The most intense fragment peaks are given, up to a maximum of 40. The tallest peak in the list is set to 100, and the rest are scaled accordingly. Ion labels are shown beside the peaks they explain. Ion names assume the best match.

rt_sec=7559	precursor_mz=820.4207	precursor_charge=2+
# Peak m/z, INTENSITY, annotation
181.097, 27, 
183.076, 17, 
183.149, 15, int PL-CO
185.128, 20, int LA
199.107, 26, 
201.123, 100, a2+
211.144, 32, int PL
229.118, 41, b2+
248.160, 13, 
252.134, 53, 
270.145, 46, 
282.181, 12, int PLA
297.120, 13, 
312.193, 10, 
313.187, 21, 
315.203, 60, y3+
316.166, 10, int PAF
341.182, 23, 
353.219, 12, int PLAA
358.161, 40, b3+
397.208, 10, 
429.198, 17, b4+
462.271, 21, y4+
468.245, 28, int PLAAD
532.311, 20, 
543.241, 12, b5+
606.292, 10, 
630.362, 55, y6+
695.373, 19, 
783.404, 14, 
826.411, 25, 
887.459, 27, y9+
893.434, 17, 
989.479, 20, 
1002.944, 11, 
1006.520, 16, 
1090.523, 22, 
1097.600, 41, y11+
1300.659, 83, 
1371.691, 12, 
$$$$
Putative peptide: DIEANPLAADPAFPAK
Match confidence: very high, 99%
Alternative assignments: none found
Elemental formula: C74H114N18O24
Monoisotopic mass: 1638.8253 Da
Precursor error: +0.9 ppm
Share of listed intensity explained: 51%
Cleavages seen: 8 of 15
Species: Chlorobaculum tepidum
Neutral mass: 1638.827 Da
Stretches of unproven order: D1-I2, P6-L7, A8-D10, P11-A12, P14-K16

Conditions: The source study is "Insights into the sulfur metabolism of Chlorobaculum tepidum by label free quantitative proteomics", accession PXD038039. Sample: Chlorobaculum tepidum TLS. Recorded for this sample: material: whole cell lysate; time: 40 hours post incubation. The digesting enzyme was trypsin. Fragmentation was carried out by HCD.